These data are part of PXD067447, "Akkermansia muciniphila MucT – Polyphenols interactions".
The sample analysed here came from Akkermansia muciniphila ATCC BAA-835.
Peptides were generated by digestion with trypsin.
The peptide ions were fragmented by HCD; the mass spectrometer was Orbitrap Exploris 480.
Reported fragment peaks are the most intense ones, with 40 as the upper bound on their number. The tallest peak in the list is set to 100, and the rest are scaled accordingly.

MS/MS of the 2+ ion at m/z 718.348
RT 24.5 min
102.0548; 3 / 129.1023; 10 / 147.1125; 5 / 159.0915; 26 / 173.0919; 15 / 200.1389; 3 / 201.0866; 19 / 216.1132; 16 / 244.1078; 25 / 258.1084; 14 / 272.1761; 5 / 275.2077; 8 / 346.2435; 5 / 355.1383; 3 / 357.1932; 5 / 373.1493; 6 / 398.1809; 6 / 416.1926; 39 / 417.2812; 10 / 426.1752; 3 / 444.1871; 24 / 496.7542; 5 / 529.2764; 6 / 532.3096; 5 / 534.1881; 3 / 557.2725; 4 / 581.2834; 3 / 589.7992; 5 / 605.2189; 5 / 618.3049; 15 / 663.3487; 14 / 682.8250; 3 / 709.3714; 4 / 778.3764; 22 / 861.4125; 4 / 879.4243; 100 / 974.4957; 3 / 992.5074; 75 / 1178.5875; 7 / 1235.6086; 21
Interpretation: AEGWITDMDAAKK - 99%
Chemical formula: C62H98N16O21S; Calculated monoisotopic mass: 1434.6813 Da; Backbone bonds with an ion: 12 of 12; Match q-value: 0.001; Protein: Thioredoxin domain (Amuc_0147, B2ULU7); Peptide ends: one end was not made by the enzyme; Residues the ladder does not order: none
Interpreted peaks:
102.0548; 3 [imm. E] / 129.1023; 10 [y1-H2O] / 147.1125; 5 [y1] / 159.0915; 26 [imm. W] / 173.0919; 15 [a2] / 200.1389; 3 [int(AK)] / 201.0866; 19 [b2] / 216.1132; 16 [int(GW-CO)] / 244.1078; 25 [int(GW)] / 258.1084; 14 [b3] / 272.1761; 5 [?] / 275.2077; 8 [y2] / 346.2435; 5 [y3] / 355.1383; 3 [int(EGW-H2O)] / 357.1932; 5 [int(GWI)] / 373.1493; 6 [int(EGW)] / 398.1809; 6 [?] / 416.1926; 39 [a4] / 417.2812; 10 [y4] / 426.1752; 3 [b4-H2O] / 444.1871; 24 [b4] / 496.7542; 5 [y9 2+] / 529.2764; 6 [a5] / 532.3096; 5 [y5] / 534.1881; 3 [?] / 557.2725; 4 [b5] / 581.2834; 3 [y10-NH3 2+] / 589.7992; 5 [y10 2+] / 605.2189; 5 [?] / 618.3049; 15 [y11 2+] / 663.3487; 14 [y6] / 682.8250; 3 [y12 2+] / 709.3714; 4 [?] / 778.3764; 22 [y7] / 861.4125; 4 [y8-H2O] / 879.4243; 100 [y8] / 974.4957; 3 [y9-H2O] / 992.5074; 75 [y9] / 1178.5875; 7 [y10] / 1235.6086; 21 [y11]